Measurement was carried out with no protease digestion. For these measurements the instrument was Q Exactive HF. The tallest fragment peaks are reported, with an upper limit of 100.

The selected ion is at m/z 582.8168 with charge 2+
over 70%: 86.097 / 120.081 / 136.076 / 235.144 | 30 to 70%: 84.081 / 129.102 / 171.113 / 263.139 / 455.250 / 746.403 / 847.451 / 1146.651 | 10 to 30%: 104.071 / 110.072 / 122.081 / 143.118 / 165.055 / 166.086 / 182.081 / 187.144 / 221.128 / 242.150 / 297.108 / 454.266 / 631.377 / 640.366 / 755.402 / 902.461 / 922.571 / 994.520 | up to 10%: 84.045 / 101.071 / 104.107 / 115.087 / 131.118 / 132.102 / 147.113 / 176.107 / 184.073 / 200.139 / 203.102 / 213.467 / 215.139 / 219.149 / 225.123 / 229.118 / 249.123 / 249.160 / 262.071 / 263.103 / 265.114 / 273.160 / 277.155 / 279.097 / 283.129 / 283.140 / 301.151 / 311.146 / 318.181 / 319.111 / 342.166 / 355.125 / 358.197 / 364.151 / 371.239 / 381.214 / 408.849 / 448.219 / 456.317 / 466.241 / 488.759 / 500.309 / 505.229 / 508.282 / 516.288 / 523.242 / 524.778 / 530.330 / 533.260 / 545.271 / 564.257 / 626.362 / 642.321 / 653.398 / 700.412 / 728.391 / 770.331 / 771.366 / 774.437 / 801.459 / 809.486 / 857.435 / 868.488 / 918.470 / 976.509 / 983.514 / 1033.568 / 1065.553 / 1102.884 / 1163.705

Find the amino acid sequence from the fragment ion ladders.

The precursor m/z of 582.8168 at charge 2+ translates to a neutral mass of 1163.619 Da.

y series, C-terminal residue first, counted from water plus a proton (19.018):
y1 132.102: +113.084 = L/I
y ion 530.330: +398.228 = a gap (residues unknown)
y ion 631.377: +101.047 = T
y ion 746.403: +115.026 = D
y ion 847.451: +101.048 = T
y ion 994.520: +147.069 = F
y ion 1065.553: +71.033 = A
From the final y ion to the full peptide (MH+): 99.07 = V

Stepping through the b ions from the N-terminus, beginning from a proton (1.007):
b2 171.113: +170.106 = a gap that fits A + V, or G + L/I (order open)
b3 318.181: +147.068 = F

So far the sequence reads VAFTDT[398.228 Da]L, with masses in place of the unread parts. Any L could be I.

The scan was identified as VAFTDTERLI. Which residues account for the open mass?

398.228 = ERL (calculated 398.228)
Its calculated mass is 1163.619 Da, and the precursor gives 1163.619.

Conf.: near certain
Fragment assignments: 84.045 = immonium E-H2O | 86.097 = immonium L/I | 120.081 = immonium F | 132.102 = y1 | 143.118 = a2 | 171.113 = b2 | 318.181 = b3 | 364.151 = FTD internal | 488.759 = y8-H2O^2+ | 530.330 = y4 | 631.377 = y5 | 728.391 = y6-H2O | 746.403 = y6 | 847.451 = y7 | 976.509 = y8-H2O | 994.520 = y8 | 1065.553 = y9